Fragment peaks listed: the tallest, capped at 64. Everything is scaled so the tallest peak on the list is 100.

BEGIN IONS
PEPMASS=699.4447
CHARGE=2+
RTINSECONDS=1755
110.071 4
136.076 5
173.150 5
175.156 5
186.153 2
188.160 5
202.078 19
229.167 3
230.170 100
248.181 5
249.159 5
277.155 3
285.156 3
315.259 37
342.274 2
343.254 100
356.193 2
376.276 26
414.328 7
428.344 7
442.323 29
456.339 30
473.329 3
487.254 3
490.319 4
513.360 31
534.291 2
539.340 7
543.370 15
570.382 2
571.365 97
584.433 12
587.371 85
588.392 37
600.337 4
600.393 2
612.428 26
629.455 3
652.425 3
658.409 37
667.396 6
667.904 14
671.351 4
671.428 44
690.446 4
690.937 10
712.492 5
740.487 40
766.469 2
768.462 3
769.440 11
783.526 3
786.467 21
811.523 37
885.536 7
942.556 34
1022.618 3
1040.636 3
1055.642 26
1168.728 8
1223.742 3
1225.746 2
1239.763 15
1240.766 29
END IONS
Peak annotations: 376.276 -> y1, 490.319 -> y2, 587.371 -> y3, 658.409 -> y4, 786.467 -> y5, 885.536 -> y6, 942.556 -> y7, 1055.642 -> y8, 343.254 -> b1, 456.339 -> b2, 513.360 -> b3, 612.428 -> b4, 740.487 -> b5, 811.523 -> b6, 1022.618 -> b8, 769.440 -> y5-NH3, 315.259 -> a1, 428.344 -> a2, 584.433 -> a4, 712.492 -> a5, 783.526 -> a6, 690.446 -> precursor-H2O^2, 690.937 -> precursor-NH3^2, 285.156 -> internal-GVQ, 356.193 -> internal-GVQA, 230.170 -> intact tag
Leading candidate: [TMT6plex]-LIGVQAPNK[TMT6plex], 99%
Modified residues: a TMT 6/10/11-plex tag on the N-terminus and a TMT 6/10/11-plex tag on K9
Calculated monoisotopic mass: 1396.8808 Da
Precursor error: -4.2 ppm
Share of listed intensity explained: 63%
Bonds covered: 8 of 8
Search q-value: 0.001
Stretches of unproven order: none

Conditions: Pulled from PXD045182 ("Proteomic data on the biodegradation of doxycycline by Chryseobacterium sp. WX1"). Sample organism: Chryseobacterium sp. P567. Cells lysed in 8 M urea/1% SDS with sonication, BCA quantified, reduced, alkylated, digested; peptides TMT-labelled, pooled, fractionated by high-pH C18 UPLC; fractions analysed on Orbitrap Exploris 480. Sample conditions: strain: WX1; material: cells; time: 24 h; medium: doxycycline degradation medium. Peptides were produced with trypsin as the protease. Instrument = Orbitrap Exploris 480; fragmentation = HCD.